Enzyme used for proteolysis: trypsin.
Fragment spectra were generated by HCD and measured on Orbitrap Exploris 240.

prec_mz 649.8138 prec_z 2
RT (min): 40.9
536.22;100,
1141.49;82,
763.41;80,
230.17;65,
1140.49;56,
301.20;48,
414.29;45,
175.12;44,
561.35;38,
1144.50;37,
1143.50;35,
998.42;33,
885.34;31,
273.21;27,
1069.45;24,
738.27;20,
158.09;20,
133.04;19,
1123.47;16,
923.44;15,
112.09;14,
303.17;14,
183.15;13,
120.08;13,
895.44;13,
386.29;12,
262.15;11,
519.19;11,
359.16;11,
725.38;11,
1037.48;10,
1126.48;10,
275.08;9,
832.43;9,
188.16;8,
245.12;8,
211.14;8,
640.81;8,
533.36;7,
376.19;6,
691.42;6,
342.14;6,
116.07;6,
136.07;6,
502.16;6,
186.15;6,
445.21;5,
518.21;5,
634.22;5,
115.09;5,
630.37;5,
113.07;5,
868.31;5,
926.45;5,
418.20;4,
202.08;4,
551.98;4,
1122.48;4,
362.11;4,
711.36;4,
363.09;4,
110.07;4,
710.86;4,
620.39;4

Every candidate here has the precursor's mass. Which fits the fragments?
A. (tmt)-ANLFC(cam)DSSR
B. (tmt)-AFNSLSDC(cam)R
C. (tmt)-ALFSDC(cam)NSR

Answer: C
b and y ion matches: 5 for A, 3 for B and 13 for C.

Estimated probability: 0.99
Peaks accounted for:
| m/z | ion |
|---|---|
| 112.09 | immonium R-NH3 |
| 120.08 | immonium F |
| 133.04 | immonium C(cam) |
| 158.09 | y1-NH3 |
| 175.12 | y1 |
| 202.08 | internal NS |
| 230.17 | intact tag |
| 245.12 | y2-NH3 |
| 262.15 | y2 |
| 273.21 | a1 |
| 275.08 | internal C(cam)N |
| 301.20 | b1 |
| 359.16 | y3-NH3 |
| 362.11 | internal C(cam)NS |
| 363.09 | internal SDC(cam) |
| 376.19 | y3 |
| 386.29 | a2 |
| 414.29 | b2 |
| 518.21 | y4-H2O |
| 519.19 | y4-NH3 |
| 533.36 | a3 |
| 536.22 | y4 |
| 561.35 | b3 |
| 630.37 | b4-H2O |
| 634.22 | y5-NH3 |
| 640.81 | precursor-H2O 2+ |
| 738.27 | y6 |
| 763.41 | b5 |
| 868.31 | y7-NH3 |
| 885.34 | y7 |
| 895.44 | a6 |
| 923.44 | b6 |
| 998.42 | y8 |
| 1037.48 | b7 |